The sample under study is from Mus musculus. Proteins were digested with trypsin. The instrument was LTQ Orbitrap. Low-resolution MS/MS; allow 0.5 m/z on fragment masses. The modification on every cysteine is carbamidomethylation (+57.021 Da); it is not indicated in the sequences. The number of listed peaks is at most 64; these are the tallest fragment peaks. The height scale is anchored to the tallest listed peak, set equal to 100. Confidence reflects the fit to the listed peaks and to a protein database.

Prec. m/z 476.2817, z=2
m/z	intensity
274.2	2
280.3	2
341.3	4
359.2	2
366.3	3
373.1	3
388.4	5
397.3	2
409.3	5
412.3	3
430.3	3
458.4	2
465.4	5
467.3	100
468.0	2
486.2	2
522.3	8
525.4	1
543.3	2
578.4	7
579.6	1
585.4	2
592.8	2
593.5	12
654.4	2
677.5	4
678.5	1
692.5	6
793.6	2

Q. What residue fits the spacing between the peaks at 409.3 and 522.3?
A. Spacing 113.0 -> leucine or isoleucine (L/I), residue mass 113.1.

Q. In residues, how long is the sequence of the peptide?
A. Residues: 9.

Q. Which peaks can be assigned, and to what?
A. 280.3 -> y2 | 409.3 -> y3 | 522.3 -> y4 | 593.5 -> y5 | 692.5 -> y6 | 359.2 -> b4 | 430.3 -> b5 | 388.4 -> y7-18^2 | 341.3 -> b4-18 | 412.3 -> b5-18 | 525.4 -> b6-18 | 654.4 -> b7-18 | 467.3 -> p-18^2

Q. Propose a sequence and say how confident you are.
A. TGTVALEVR(+6.02) [0.99]